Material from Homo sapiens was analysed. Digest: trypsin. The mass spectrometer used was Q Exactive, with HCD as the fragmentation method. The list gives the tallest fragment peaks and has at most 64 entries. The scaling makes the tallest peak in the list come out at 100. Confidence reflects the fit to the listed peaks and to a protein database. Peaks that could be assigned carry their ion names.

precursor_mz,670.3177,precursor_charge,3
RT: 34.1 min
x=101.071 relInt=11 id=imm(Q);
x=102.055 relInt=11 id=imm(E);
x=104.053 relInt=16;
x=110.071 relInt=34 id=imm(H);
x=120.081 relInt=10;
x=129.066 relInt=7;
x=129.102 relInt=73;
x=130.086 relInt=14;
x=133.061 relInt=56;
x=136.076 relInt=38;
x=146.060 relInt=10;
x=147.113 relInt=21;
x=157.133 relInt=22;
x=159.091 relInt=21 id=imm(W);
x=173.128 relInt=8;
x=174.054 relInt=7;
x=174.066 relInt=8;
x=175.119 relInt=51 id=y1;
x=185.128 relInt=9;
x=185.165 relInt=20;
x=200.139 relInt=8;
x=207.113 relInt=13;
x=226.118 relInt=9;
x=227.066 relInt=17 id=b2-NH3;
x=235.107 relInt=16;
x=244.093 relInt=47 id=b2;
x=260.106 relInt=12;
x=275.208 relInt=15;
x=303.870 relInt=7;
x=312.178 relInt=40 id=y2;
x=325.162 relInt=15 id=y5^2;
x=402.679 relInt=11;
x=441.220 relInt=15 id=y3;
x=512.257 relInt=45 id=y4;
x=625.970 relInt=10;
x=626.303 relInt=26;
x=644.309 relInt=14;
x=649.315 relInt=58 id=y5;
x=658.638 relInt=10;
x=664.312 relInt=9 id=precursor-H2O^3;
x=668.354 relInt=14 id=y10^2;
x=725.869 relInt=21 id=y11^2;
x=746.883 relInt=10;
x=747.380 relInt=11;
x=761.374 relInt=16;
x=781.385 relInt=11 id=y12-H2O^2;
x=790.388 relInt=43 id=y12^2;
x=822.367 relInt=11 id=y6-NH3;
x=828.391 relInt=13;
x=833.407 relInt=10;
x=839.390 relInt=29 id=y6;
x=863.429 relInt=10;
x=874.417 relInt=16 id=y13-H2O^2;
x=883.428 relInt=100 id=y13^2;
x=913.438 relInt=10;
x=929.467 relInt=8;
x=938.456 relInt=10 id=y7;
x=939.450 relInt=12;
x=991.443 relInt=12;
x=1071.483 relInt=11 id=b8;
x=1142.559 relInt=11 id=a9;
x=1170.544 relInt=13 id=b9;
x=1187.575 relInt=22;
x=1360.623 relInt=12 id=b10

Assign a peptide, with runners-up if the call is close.
DQWEDRIQVW(kyn)HAEHR
Probability: 0.90